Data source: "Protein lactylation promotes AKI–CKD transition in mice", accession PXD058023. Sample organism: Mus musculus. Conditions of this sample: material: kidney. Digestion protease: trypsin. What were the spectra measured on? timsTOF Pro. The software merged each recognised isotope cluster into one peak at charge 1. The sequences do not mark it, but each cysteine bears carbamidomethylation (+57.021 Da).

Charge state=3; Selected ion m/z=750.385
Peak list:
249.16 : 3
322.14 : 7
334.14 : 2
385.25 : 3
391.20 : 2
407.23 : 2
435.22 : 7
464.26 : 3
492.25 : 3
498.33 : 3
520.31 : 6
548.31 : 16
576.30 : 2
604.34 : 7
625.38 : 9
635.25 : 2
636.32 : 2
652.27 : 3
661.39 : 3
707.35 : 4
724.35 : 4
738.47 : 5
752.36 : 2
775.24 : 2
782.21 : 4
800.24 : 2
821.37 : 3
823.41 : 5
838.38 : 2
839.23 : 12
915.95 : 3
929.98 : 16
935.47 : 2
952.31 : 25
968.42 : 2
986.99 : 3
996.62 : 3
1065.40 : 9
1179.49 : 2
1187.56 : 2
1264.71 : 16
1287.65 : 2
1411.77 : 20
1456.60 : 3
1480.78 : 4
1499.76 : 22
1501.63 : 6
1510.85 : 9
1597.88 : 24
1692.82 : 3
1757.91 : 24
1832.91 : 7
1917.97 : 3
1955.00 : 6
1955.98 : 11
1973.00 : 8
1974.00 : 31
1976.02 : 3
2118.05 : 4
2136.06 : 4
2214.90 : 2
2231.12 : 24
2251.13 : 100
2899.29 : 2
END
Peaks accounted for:
625.38	y4
738.47	y5 +L
604.34	y10²⁺
1264.71	y11 +G
1411.77	y12 +F
1510.85	y13 +V
1597.88	y14 +S
1757.91	y15 +C
929.98	y16²⁺ +T
1973.00	y17 +N
986.99	y17²⁺
2136.06	y18 +Y
391.20	b3 +LYN
492.25	b4 +T
652.27	b5 +C
838.38	b7 +SV
1955.00	y17-H2O
1955.98	y17-NH3
2118.05	y18-H2O
635.25	b5-NH3
968.42	b8-NH3
249.16	a2
464.26	a4
Possible peptides:
- LYNTCSVFGPDGSLLVK[hydroxyisobutyryl]HR | 85%
Elemental formula: C100H157N27O30S
Explained intensity: 35%
Protein: Omega-amidase NIT2 (Nit2, Q9JHW2)
Taxon: Mus musculus
Observed mass: 2248.133 Da
Order not shown by the fragments: P10-L14, V16-R19